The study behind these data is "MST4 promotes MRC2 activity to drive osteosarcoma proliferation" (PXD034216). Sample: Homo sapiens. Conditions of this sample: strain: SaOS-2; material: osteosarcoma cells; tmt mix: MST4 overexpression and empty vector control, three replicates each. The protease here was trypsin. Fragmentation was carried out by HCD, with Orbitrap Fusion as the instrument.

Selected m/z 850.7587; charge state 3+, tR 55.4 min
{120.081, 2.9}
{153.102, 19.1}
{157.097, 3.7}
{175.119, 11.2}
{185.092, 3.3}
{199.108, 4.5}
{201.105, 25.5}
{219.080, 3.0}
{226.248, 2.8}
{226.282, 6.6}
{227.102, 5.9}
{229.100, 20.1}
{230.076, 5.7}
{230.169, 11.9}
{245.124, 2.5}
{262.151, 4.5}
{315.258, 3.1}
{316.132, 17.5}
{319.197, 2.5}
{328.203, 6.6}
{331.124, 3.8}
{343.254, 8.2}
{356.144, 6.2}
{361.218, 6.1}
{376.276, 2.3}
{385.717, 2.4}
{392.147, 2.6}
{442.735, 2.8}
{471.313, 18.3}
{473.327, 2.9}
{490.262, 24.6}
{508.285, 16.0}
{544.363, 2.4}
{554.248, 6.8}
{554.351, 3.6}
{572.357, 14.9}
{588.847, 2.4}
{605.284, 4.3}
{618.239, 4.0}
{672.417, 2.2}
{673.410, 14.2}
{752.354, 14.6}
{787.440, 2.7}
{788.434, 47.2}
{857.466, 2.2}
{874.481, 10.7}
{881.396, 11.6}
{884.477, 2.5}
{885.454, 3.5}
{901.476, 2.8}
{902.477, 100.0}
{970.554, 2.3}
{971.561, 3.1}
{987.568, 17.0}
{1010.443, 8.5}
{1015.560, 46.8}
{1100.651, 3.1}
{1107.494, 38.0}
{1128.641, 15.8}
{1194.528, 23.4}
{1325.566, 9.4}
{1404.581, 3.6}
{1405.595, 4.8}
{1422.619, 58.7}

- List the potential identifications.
  (tmt)-LQTTDNLLPMSPEEFDEVSR, probability 99%

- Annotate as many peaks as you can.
  120.081 immonium F, 157.097 internal SP-CO, 175.119 y1, 185.092 internal SP, 199.108 internal PE-CO, 201.105 internal PM-CO, 219.080 internal MS, 227.102 internal PE, 229.100 internal PM, 230.076 internal DN, 230.169 intact tag, 245.124 y2-NH3, 262.151 y2, 315.258 a1, 316.132 internal PMS, 331.124 internal TDN, 343.254 b1, 356.144 internal PEE, 361.218 y3, 392.147 internal EFD, 471.313 b2, 490.262 y4, 544.363 a3, 554.248 y9(2+), 554.351 b3-H2O, 572.357 b3, 605.284 y5, 618.239 internal PEEFD, 673.410 b4, 752.354 y6, 788.434 b5, 874.481 a6, 881.396 y7, 885.454 b6-NH3, 902.477 b6, 987.568 a7, 1010.443 y8, 1015.560 b7, 1100.651 a8, 1107.494 y9, 1128.641 b8, 1194.528 y10, 1325.566 y11, 1405.595 y12-NH3, 1422.619 y12

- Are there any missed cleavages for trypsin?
  Count: 0.

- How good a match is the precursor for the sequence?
  By calculation the m/z is 850.7580, which means an error of +0.8 ppm.

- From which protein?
  Signal transducer and activator of transcription 1-alpha/beta (STAT1, P42224), residues 717 to 736.